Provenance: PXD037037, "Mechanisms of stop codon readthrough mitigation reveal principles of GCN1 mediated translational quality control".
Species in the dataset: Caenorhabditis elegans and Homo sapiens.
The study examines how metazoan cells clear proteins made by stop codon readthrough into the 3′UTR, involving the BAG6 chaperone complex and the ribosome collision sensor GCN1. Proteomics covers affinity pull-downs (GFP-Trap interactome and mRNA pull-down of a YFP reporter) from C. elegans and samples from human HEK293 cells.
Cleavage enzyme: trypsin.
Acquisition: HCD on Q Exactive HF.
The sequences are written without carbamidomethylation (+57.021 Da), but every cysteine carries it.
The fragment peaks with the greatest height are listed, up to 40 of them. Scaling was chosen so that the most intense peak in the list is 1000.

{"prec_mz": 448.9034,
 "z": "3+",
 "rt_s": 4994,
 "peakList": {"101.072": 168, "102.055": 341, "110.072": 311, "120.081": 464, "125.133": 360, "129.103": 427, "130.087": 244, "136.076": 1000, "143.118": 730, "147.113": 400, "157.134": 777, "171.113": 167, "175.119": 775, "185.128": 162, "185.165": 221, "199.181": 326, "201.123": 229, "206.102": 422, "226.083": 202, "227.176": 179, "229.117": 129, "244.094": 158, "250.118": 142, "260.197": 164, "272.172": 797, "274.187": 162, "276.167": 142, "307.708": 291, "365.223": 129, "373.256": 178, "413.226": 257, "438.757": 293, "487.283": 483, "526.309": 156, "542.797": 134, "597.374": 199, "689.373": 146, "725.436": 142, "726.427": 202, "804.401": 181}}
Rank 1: AIQDLDYLHTR
Estimated probability: 0.99
Modified residues: none; Calculated mass: 1343.6834 Da; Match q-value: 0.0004; From protein: tRNA (32-2'-O)-methyltransferase regulator THADA (CELE_Y92H12A.5, W6RTG0); Location: 9-19; Species: Caenorhabditis elegans; Observed mass: 1343.688 Da; Stretches of unproven order: A1-I2, Q3-L5
Matched peaks: 101.07: Q immonium, 110.07: H immonium, 136.08: Y immonium, 157.13: a2, 175.12: y1, 185.13: b2, 276.17: y2, 413.23: y3, 526.31: y4, 689.37: y5, 804.40: y6